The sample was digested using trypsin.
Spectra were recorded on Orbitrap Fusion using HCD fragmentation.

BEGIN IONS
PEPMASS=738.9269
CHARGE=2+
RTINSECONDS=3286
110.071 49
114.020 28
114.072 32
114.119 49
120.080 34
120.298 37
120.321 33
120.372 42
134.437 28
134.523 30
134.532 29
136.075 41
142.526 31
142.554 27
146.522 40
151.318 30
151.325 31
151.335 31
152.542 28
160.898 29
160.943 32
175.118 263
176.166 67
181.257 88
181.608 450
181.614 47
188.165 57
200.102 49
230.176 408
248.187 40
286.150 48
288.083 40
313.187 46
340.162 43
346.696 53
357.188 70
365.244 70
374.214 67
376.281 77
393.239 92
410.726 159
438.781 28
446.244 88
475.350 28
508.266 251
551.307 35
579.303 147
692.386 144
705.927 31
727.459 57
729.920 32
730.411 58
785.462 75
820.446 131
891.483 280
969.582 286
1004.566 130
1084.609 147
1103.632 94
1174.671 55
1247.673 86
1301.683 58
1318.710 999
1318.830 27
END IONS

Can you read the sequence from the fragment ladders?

With a charge of 2+, the precursor at m/z 738.9269 amounts to 1475.839 Da as a neutral molecule.

y series, read from the C-terminus, beginning at water plus a proton (19.018):
y1 175.118: +156.100 = R
y3 374.214: +199.096 = a gap (could be A + Q, in either order)
y? 785.462: +411.248 = an unassigned stretch
y? 969.582: +184.120 = a gap (could be A + L/I, in either order)
y? 1084.609: +115.027 = D
Between the last y ion and the whole peptide (MH+): 392.24 = Y with the terminal +229.16

b series | from N-terminus | start H+ (1.007):
b1 393.239: +392.232 = Y with the terminal +229.16
b2 508.266: +115.027 = D
b3 579.303: +71.037 = A
b4 692.386: +113.083 = L/I
b5 820.446: +128.060 = Q
b6 891.483: +71.037 = A
b7 1004.566: +113.083 = L/I
b8 1103.632: +99.066 = V
b9 1174.671: +71.039 = A
How far from the last b ion to MH+ minus water? 284.16 = a gap (could be Q + R, in either order)

From b 1174.671, y 175.118 and the neutral mass: 128.06 = Q

So the match is [TMT6plex]-YDAIQALVAQR, and its mass works out to 1475.830 Da. The mass differences alone cannot distinguish L from I.

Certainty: near certain, 99%
Ions assigned: 969.582: y9, 891.483: b6, 175.118: y1, 508.266: b2, 1084.609: y10, 579.303: b3, 692.386: b4, 820.446: b5, 1004.566: b7, 1103.632: b8, 393.239: b1, 785.462: y7, 357.188: y3-NH3, 365.244: a1, 374.214: y3, 730.411: parent-NH3++, 1174.671: b9, 200.102: internal QA, 286.150: y2-NH3, 313.187: internal AIQ, 136.075: immonium Y, 551.307: a3, 729.920: parent-H2O++